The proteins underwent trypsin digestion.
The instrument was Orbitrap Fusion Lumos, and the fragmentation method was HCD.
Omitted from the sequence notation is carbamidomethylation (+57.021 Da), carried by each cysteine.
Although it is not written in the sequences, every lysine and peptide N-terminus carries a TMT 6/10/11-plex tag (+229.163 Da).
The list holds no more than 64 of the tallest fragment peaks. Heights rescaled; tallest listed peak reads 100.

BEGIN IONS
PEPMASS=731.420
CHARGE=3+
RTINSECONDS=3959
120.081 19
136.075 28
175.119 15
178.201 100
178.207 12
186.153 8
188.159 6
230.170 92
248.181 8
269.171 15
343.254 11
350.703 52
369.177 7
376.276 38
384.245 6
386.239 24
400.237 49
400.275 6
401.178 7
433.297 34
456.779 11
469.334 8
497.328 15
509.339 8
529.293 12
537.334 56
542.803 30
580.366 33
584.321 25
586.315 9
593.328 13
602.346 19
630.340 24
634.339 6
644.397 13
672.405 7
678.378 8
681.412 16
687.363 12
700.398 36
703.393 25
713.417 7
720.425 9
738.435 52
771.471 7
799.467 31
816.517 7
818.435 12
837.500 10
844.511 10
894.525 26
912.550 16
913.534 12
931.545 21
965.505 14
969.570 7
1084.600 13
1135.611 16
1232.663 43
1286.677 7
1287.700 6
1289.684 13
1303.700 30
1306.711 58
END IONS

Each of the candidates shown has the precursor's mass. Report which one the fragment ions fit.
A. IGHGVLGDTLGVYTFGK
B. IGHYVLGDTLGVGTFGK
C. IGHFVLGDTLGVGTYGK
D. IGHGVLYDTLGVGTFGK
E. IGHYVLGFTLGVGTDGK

Answer: B, IGHYVLGDTLGVGTFGK. How many b and y ions match? 8 for A, 22 for B, 6 for C, 16 for D and 13 for E.

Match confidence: high
Marked peaks: 376.276 [y1], 433.297 [y2], 580.366 [y3], 681.412 [y4], 738.435 [y5], 837.500 [y6], 894.525 [y7], 343.254 [b1], 400.275 [b2], 537.334 [b3], 269.171 [b3 2+], 700.398 [b4], 350.703 [b4 2+], 799.467 [b5], 400.237 [b5 2+], 912.550 [b6], 456.779 [b6 2+], 969.570 [b7], 1084.600 [b8], 542.803 [b8 2+], 593.328 [b9 2+], 678.378 [b11 2+], 720.425 [y5-H2O], 584.321 [b9-H2O 2+], 509.339 [a3], 672.405 [a4], 771.471 [a5], 120.081 [immonium F], 136.075 [immonium Y], 230.170 [tag ion]